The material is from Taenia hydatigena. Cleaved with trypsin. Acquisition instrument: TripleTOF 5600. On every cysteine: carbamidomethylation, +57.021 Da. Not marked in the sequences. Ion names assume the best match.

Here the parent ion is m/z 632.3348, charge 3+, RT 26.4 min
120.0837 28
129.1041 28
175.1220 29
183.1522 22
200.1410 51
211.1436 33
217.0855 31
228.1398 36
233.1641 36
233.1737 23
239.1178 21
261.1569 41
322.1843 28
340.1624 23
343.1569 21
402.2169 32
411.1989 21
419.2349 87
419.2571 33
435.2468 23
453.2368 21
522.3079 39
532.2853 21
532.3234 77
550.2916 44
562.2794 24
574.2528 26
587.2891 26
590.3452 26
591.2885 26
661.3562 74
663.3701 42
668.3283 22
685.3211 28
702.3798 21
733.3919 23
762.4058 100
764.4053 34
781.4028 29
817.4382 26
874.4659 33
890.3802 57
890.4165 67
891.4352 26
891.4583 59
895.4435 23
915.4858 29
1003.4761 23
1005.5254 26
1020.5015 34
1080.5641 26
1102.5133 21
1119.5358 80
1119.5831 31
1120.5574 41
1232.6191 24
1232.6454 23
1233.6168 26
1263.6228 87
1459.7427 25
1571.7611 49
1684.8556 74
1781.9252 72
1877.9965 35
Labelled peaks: 175.12 y1 +R; 322.18 y2 +F; 419.23 y3 +P; 532.32 y4 +L; 661.36 y5 +E; 762.41 y6 +T; 1119.54 y10; 1232.62 y11 +I; 1571.76 y14 +TTH; 1684.86 y15 +L; 1781.93 y16 +P; 891.46 y16^2; 211.14 b2 +LP; 663.37 b6; 1005.53 b10; 402.22 y3-NH3; 1102.51 y10-NH3; 1459.74 b14-NH3; 183.15 a2; 340.16 internal TTH; 343.16 internal IGGD; 550.29 internal PLTTH; 120.08 F immonium; 1233.62 y11+i
Sequences that fit:
- LPLTTHIGGDQTELPFR - high
Chemical formula: C85H135N23O26 | Theoretical neutral mass: 1893.9949 Da | Precursor mass error: -6.5 ppm | Share of listed intensity explained: 46% | Source protein: 2-oxoglutarate dehydrogenase-like mitochondrial (TcWFU_004802, A0ABR4QDU8) | Position in protein: 72-88 | Measured neutral mass: 1893.983 Da | Stretches of unproven order: T4-H6, G8-D10